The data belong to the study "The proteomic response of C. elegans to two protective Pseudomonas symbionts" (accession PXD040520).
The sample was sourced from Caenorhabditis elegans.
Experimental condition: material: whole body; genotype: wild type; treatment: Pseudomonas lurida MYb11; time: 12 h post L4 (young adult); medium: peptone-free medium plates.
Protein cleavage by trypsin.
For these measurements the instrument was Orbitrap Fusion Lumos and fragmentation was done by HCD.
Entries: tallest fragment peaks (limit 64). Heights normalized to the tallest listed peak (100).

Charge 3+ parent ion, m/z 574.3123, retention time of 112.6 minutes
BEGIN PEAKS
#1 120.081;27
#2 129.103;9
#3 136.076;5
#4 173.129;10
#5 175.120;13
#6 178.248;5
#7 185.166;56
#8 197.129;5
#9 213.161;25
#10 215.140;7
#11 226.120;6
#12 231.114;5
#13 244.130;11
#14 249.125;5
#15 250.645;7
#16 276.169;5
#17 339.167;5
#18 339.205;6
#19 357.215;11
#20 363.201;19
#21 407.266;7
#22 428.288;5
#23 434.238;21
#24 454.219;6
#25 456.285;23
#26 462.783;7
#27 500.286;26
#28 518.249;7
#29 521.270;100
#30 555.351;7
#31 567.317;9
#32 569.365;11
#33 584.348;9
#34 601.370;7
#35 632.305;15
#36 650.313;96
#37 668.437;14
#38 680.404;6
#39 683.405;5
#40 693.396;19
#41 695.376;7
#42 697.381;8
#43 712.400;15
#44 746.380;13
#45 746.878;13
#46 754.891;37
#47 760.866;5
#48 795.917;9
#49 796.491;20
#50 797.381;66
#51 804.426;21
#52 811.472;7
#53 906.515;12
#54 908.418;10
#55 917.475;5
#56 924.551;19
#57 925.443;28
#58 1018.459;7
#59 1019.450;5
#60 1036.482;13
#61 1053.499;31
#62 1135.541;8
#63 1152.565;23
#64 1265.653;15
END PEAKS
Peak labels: y1 at 175.120, y2 at 276.169, y3 at 363.201, y4 at 434.238, y5 at 521.270, y6 at 650.313, y7 at 797.381, y8 at 925.443, y9 at 1053.499, y10 at 1152.565, y11 at 1265.653, y12++ at 697.381, y13++ at 754.891, y14++ at 804.426, b2 at 213.161, b4 at 456.285, b5 at 569.365, b6 at 668.437, b7 at 796.491, b8 at 924.551, b8++ at 462.783, y6-H2O at 632.305, y8-NH3 at 908.418, y8-H2O++ at 454.219, y9-NH3 at 1036.482, y9-H2O++ at 518.249, y10-NH3 at 1135.541, y13-NH3++ at 746.380, y14-NH3++ at 795.917, a2 at 185.166, a4 at 428.288, internal DK at 244.130, internal DKL at 357.215, Imm-F at 120.081, y13-NH3++ M+1 at 746.878
Peptide: IVDKLVQQFESASTR 99%
PTMs: none
Theoretical neutral mass: 1719.9155 Da
Mass error: -0.3 ppm
Explained intensity: 78%
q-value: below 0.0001
Protein match: Vitellogenin-6 (vit-6, P18948)
Residues: 519-533
Species: Caenorhabditis elegans
Precursor neutral mass: 1719.915 Da
Residues the ladder does not order: none